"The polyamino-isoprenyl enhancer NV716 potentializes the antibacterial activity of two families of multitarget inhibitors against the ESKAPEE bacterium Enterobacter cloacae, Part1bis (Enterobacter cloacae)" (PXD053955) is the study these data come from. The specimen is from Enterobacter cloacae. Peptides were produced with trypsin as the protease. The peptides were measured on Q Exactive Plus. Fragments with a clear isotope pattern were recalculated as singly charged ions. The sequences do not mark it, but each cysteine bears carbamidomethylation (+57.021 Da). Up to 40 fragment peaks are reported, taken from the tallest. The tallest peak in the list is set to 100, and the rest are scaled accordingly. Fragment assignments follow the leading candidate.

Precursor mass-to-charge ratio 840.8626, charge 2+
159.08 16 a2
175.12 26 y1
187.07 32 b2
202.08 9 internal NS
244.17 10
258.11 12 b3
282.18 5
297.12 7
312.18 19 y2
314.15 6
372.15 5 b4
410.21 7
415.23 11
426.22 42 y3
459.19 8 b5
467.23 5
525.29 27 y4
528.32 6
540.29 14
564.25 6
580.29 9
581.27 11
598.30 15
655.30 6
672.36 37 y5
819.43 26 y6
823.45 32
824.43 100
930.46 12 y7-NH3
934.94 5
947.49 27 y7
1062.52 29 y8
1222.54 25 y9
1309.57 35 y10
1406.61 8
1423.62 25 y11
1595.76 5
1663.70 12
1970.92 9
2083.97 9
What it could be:
#1 DAANSCDQFFVNHR (prob. 0.99)
Modified residues: only the fixed ones; Formula: C70H101N23O24S; Precursor mass error: -0.2 ppm; Matched intensity: 58%; Backbone bonds with an ion: 12 of 13; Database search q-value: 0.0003; Taxon: Enterobacter cloacae